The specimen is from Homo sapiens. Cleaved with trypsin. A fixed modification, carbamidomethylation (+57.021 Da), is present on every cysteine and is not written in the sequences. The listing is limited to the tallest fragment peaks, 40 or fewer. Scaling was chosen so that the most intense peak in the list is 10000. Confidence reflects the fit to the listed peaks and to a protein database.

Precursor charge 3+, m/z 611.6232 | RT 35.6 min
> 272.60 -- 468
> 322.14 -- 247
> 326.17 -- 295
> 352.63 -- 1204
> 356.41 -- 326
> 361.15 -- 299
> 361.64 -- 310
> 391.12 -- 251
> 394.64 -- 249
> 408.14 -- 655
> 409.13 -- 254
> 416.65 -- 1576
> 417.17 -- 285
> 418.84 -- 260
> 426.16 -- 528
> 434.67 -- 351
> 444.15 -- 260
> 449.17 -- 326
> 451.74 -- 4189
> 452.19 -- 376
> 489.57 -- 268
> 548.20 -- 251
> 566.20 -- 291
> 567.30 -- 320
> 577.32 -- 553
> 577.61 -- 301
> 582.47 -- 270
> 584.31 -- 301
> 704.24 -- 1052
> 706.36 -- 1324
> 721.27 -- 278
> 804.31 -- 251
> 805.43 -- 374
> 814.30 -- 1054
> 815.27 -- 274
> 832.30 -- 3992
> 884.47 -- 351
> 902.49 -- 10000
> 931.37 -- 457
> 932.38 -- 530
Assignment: EHCYNQVPVELSTEK 90%
Mods: only the fixed ones | Formula: C78H121N21O28S | Calculated mass: 1831.8411 Da | Mass error: +3.7 ppm | Explained intensity: 80% | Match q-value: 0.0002 | From protein: Bifunctional 3'-5' exonuclease/ATP-dependent helicase WRN (WRN, Q14191) | Location: 1088-1102 | Protein's organism: Homo sapiens
Fragment assignments: 577.32 is y(5), 706.36 is y(6), 805.43 is y(7), 902.49 is y(8), 451.74 is y(8)++, 704.24 is b(5), 352.63 is b(5)++, 832.30 is b(6), 416.65 is b(6)++, 931.37 is b(7), 884.47 is y(8)-H2O, 409.13 is b(3)-H2O, 814.30 is b(6)-H2O, 815.27 is b(6)-NH3, 408.14 is b(6)-NH3++, 804.31 is a(6), 326.17 is int PVE, 566.20 is int CYNQ